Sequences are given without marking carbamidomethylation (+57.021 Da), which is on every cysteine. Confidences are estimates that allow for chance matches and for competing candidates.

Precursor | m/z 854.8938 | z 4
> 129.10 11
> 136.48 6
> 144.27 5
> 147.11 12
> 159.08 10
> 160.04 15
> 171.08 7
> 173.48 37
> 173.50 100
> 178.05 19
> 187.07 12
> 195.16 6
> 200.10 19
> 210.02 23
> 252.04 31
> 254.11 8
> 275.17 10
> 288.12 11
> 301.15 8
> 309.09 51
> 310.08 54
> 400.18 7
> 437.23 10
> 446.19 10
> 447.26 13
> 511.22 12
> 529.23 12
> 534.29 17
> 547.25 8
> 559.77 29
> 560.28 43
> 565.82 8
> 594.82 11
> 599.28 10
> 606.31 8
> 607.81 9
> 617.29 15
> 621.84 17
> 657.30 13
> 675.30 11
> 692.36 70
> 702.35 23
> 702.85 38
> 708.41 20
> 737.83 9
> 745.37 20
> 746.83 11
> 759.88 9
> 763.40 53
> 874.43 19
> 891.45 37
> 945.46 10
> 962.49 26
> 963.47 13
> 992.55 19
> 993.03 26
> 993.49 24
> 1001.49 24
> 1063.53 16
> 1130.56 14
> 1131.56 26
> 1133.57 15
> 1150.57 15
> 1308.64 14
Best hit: GETSATQEETSTAQAGTSTAQAGTSTAQAGTSTAQK, very likely
Elemental formula: C133H222N42O63 | Calculated monoisotopic mass: 3415.5459 Da | Precursor mass error: +0.1 ppm | Explained intensity: 34% | Bond coverage: 15 of 35 | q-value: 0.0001 | Source protein: Interferon-activable protein 211 (Ifi211, P0DOV1) | Residues: 120-155 | Neutral mass: 3415.546 Da | Order not shown by the fragments: G1-E2, S4-A5, T6-Q7, E8-A22, G23-T24, G30-T31, T33-A34
Peaks accounted for:
y7 692.36
y8 763.40
y9 891.45
y10 962.49
y16-18^2 745.37
y9-17 874.43
y5 534.29
y11 1063.53
y12 1150.57
y14 1308.64
y4 447.26
b2 187.07
y1 147.11
b6-18 529.23
b7 675.30
b3 288.12
y1-18 129.10
b5 446.19
y2 275.17
y9-18^2 437.23
y10-17 945.46
a2 159.08
int ATQ 301.15

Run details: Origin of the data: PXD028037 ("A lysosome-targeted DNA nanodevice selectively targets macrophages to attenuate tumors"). Organism(s): Mus musculus. The protease used was trypsin. Spectra were recorded on Orbitrap Fusion Lumos using HCD fragmentation.